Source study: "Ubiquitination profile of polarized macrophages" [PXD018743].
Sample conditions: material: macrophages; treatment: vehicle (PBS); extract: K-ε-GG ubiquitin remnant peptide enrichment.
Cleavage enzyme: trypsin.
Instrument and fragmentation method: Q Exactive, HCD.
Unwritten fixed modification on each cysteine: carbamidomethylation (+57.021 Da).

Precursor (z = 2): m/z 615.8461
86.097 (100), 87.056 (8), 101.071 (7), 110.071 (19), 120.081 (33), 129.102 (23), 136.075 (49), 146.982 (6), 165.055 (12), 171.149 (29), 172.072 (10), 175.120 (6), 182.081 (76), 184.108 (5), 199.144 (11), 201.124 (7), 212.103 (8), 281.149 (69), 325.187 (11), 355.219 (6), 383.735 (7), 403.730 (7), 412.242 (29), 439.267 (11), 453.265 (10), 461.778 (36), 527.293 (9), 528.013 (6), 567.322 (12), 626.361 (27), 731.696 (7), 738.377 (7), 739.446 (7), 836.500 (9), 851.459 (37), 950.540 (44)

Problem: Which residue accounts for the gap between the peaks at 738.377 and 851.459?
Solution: gap=113.082; residue=leucine or isoleucine (L/I); residue mass=113.084

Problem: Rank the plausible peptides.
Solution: NPLK[GG]NGIVVY
Reliability: 99%

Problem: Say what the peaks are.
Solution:
86.097,Imm-L/I
87.056,a1
136.075,Imm-Y
171.149,internal VV-CO
172.072,internal NG
182.081,y1
184.108,a2
199.144,internal VV
212.103,b2
281.149,y2
325.187,b3
527.293,internal LK[GG]NG
567.322,b4
738.377,b6
851.459,b7
950.540,b8

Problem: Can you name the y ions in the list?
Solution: y1 and y2.

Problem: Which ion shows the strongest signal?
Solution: The ion Imm-L/I accounts for m/z 86.097: the immonium ion of leucine or isoleucine.